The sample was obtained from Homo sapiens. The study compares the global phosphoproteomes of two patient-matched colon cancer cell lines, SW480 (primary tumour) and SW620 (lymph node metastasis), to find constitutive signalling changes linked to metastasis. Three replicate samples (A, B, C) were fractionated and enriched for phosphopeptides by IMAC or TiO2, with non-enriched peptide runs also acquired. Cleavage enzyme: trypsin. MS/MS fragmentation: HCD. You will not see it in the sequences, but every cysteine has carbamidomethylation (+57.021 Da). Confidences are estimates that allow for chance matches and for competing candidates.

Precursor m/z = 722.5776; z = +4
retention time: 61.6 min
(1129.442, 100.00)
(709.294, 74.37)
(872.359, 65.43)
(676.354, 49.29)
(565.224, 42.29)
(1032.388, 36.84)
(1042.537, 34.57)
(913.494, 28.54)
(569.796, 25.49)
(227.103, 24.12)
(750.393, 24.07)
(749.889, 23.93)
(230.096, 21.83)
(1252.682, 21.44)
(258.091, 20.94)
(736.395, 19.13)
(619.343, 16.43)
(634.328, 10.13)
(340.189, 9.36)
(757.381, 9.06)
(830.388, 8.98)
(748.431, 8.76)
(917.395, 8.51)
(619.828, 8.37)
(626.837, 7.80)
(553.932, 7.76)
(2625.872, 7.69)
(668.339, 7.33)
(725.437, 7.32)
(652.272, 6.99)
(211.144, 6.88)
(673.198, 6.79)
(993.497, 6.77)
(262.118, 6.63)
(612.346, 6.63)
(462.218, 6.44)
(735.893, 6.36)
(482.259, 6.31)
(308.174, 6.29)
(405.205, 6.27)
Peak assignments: 405.205 (y3+) | 652.272 (y5+) | 709.294 (y6+) | 872.359 (y7+) | 1032.388 (y8+) | 1129.442 (y9+) | 565.224 (y9++) | 569.796 (b9++) | 676.354 (b11++) | 749.889 (b12++) | 634.328 (b5-H2O+) | 227.103 (internal PE) | 230.096 (internal PC-CO) | 258.091 (internal PC) | 262.118 (internal NF) | 340.189 (internal PEI) | 750.393 (b12++ iso1)
Sequence: KEEKHPEIFVNFMEPCYGSCTER - highly likely
Formula: C125H187N33O40S3
Calculated monoisotopic mass: 2886.2775 Da
Matched intensity: 68%
Backbone bonds with an ion: 9 of 22
Protein: Nuclear pore complex protein Nup214 (NUP214, P35658)
Taxon: Homo sapiens
Precursor neutral mass: 2886.281 Da
Order taken from the database: K1-F9, V10-N11, M13-E14, S19-C20, T21-R23